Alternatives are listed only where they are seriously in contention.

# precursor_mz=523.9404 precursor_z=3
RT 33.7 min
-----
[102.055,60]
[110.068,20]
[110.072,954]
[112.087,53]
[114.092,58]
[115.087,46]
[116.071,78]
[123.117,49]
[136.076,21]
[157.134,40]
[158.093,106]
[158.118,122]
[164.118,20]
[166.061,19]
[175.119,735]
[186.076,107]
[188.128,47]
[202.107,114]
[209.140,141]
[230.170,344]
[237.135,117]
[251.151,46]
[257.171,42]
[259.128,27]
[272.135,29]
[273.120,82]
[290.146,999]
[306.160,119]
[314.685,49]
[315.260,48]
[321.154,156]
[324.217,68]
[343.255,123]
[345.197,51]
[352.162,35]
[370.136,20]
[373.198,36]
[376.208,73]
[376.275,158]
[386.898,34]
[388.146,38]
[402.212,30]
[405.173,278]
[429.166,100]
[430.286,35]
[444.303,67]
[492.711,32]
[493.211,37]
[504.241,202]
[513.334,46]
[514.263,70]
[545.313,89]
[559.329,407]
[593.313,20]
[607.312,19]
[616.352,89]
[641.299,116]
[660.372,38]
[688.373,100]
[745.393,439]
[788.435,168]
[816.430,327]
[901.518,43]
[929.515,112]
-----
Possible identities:
  [TMT6plex]-LTDEGAIHVN[Deamidated]DR (confidence 99%)
Formula: C63[13C]4H109N18[15N]O24
Calculated mass: 1568.7997 Da
Precursor error: -0.2 ppm
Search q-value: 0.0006
Protein match: SEC24 homolog B, COPII coat complex component (Sec24b, Q80ZX0)
Location: 1110-1121
Protein's organism: Mus musculus
Measured neutral mass: 1568.799 Da
Order not shown by the fragments: none
Assigned peaks: immonium E (102.06), immonium H (110.07), immonium R-NH3 (112.09), y1-NH3 (158.09), y1 (175.12), HV-CO internal (209.14), whole tag (230.17), HV internal (237.14), IH internal (251.15), y2-H2O (272.14), y2-NH3 (273.12), y2 (290.15), a1 (315.26), y5++ (321.15), b1 (343.26), HVN[Deamidated] internal (352.16), y3-NH3 (388.15), y3 (405.17), b2 (444.30), y4 (504.24), b3 (559.33), y5 (641.30), a4 (660.37), b4 (688.37), b5 (745.39), a6 (788.44), b6 (816.43), a7 (901.52), b7 (929.52)

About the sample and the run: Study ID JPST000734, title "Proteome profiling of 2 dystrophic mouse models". The biological material was derived from Mus musculus. Conditions of this sample: strain: C57BL/6 background; material: tibialis anterior muscle; health: mixed: healthy and Duchenne muscular dystrophy models; time: 80 weeks of age; multiplexed genotypes: wild type, mdx, mdx52 (3 mice each); fraction: IEF fraction 18. Proteins were subjected to digestion with trypsin. Acquisition details: instrument Q Exactive, fragmentation HCD.